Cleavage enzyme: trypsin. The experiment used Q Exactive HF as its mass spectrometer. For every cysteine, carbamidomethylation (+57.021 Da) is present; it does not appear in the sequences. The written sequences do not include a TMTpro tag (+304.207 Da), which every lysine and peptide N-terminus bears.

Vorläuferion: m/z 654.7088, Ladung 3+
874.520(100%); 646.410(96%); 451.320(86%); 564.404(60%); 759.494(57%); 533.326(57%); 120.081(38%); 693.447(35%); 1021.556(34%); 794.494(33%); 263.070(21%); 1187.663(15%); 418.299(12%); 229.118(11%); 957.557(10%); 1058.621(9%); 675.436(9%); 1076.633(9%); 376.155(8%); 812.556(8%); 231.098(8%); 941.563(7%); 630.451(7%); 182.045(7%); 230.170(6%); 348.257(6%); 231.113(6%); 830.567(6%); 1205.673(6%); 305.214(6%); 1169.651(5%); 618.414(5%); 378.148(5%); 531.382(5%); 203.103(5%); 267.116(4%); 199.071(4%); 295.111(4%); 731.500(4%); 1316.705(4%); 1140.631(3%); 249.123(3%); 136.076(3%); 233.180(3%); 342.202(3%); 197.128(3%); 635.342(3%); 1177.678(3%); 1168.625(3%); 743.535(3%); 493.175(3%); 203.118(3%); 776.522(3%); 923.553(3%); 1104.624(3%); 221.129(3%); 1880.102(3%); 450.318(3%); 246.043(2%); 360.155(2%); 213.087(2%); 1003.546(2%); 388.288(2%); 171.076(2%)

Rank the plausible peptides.
LDILDM[Oxidation]FTEIK (confidence 99%)

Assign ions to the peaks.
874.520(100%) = b(5); 646.410(96%) = b(3); 451.320(86%) = y(1); 564.404(60%) = y(2); 759.494(57%) = b(4); 533.326(57%) = b(2); 120.081(38%) = F immonium; 693.447(35%) = y(3); 1021.556(34%) = b(6); 794.494(33%) = y(4); 263.070(21%) = internal DM[Oxidation]; 1187.663(15%) = none; 418.299(12%) = b(1); 229.118(11%) = internal DI; 957.557(10%) = b(6)-CH4SO; 1058.621(9%) = none; 675.436(9%) = y(3)-H2O; 1076.633(9%) = none; 376.155(8%) = internal LDM[Oxidation]; 812.556(8%) = none; 231.098(8%) = internal TE; 941.563(7%) = y(5); 630.451(7%) = none; 182.045(7%) = none; 230.170(6%) = none; 348.257(6%) = none; 231.113(6%) = internal FT-H2O; 830.567(6%) = none; 1205.673(6%) = b(8)-CH4SO; 305.214(6%) = whole tag; 1169.651(5%) = none; 618.414(5%) = a(3); 378.148(5%) = none; 531.382(5%) = none; 203.103(5%) = internal TE-CO; 267.116(4%) = internal M[Oxidation]F-CO; 199.071(4%) = none; 295.111(4%) = internal M[Oxidation]F; 731.500(4%) = a(4); 1316.705(4%) = y(8); 1140.631(3%) = a(7); 249.123(3%) = internal FT; 136.076(3%) = none; 233.180(3%) = none; 342.202(3%) = internal DIL; 197.128(3%) = none; 635.342(3%) = none; 1177.678(3%) = none; 1168.625(3%) = b(7); 743.535(3%) = none; 493.175(3%) = none; 203.118(3%) = none; 776.522(3%) = none; 923.553(3%) = y(5)-H2O; 1104.624(3%) = b(7)-CH4SO; 221.129(3%) = internal FT-CO; 1880.102(3%) = none; 450.318(3%) = none; 246.043(2%) = none; 360.155(2%) = none; 213.087(2%) = internal TE-H2O; 1003.546(2%) = b(6)-H2O; 388.288(2%) = none; 171.076(2%) = none

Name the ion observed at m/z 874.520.
m/z 874.520 is identified as b(5), representing the first 5 residues (LDILD), charge 1+.

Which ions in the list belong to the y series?
y1, y2, y3, y4, y5 and y8.

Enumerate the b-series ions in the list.
b1, b2, b3, b4, b5, b6 and b7.